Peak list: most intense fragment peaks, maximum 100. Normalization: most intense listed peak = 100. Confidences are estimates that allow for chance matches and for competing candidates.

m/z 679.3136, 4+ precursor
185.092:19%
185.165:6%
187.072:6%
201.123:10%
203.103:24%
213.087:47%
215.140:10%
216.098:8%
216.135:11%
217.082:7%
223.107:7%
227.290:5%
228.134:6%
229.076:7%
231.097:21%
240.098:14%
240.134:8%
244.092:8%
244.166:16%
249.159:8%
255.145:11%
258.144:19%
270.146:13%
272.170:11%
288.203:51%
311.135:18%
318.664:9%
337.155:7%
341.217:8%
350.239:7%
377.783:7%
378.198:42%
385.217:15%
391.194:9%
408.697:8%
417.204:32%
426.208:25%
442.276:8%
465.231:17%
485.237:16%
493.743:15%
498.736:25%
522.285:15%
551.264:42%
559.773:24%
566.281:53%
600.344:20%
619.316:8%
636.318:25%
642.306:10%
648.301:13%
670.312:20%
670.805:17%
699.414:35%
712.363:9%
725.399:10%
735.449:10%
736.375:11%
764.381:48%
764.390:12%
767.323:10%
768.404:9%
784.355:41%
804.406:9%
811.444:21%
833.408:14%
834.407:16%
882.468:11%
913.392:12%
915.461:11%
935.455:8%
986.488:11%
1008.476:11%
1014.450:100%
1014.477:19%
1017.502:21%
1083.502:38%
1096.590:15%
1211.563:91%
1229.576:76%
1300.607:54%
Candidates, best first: {"RVEHNQSYSQAGITETEW(diox)TSGSSK": "90%"}
Modified residues: dioxidation on W18
Monoisotopic mass: 2713.2216 Da
Explained intensity: 60%
Cleavages seen: 15 of 23
Protein match: Lamina-associated polypeptide 2, isoforms beta/gamma (TMPO, P42167)
Precursor neutral mass: 2713.225 Da
Peak annotations:
* 378.198 = y4
* 465.231 = y5
* 566.281 = y6
* 784.355 = y7
* 913.392 = y8
* 1014.450 = y9
* 385.217 = b3
* 522.285 = b4
* 636.318 = b5
* 318.664 = b5 2+
* 764.381 = b6
* 426.208 = b7 2+
* 1014.477 = b8
* 551.264 = b9 2+
* 1229.576 = b10
* 1300.607 = b11
* 216.135 = y2-H2O
* 767.323 = y7-NH3
* 833.408 = b7-H2O
* 417.204 = b7-H2O 2+
* 498.736 = b8-H2O 2+
* 1083.502 = b9-H2O
* 1211.563 = b10-H2O
* 670.312 = b12-H2O 2+
* 670.805 = b12-NH3 2+
* 986.488 = a8
* 203.103 = TE-CO internal
* 213.087 = TE-H2O internal
* 215.140 = IT internal
* 216.098 = QS internal
* 231.097 = TE internal

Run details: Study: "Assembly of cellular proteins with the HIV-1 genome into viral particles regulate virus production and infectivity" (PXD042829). Species: Homo sapiens. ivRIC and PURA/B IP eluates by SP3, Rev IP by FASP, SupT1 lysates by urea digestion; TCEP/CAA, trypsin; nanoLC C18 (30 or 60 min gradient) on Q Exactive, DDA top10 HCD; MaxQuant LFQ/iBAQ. Recorded for this sample: strain: SupT1; material: Flag immunoprecipitate from cell lysate. The protein sample was treated with trypsin for digestion. Source instrument: Q Exactive. Fragment m/z values are singly charged equivalents where a charge could be assigned, and as recorded otherwise.